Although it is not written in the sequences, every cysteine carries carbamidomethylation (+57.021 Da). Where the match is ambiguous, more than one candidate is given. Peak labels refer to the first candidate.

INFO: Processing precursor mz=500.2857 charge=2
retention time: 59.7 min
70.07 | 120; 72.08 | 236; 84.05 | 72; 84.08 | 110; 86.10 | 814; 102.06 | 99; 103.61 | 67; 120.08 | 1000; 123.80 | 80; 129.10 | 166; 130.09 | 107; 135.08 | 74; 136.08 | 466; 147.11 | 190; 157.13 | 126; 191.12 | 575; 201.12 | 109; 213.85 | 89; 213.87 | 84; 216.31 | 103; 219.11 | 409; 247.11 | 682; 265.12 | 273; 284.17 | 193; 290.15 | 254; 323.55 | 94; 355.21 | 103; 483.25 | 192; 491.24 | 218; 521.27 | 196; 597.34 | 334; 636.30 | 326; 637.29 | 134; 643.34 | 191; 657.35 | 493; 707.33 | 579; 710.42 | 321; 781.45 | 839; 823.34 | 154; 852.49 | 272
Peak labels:
* 147.11 = y1 +K
* 284.17 = y2 +H
* 355.21 = y3 +A
* 597.34 = y5 +LE
* 710.42 = y6 +L
* 781.45 = y7 +A
* 852.49 = y8 +A
* 219.11 = b2 +FA
* 290.15 = b3 +A
* 129.10 = y1-H2O
* 130.09 = y1-NH3
* 191.12 = a2
* 84.05 = immonium E-H2O
* 84.08 = immonium K-NH3
* 86.10 = immonium L/I
* 102.06 = immonium E
* 120.08 = immonium F
Assignment: FAALLEAHK
Probability: 0.99
Competing matches: none in contention
PTMs: none
Molecular formula: C47H74N12O12
Calculated mass: 998.5549 Da
Precursor mass error: +1.9 ppm
Intensity explained: 54%
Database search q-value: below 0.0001

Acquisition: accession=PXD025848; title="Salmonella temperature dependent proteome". This one is from Salmonella enterica subsp. enterica serovar Typhimurium str. 14028S. The proteins had been digested by trypsin. Measurements were performed with Q Exactive as the instrument.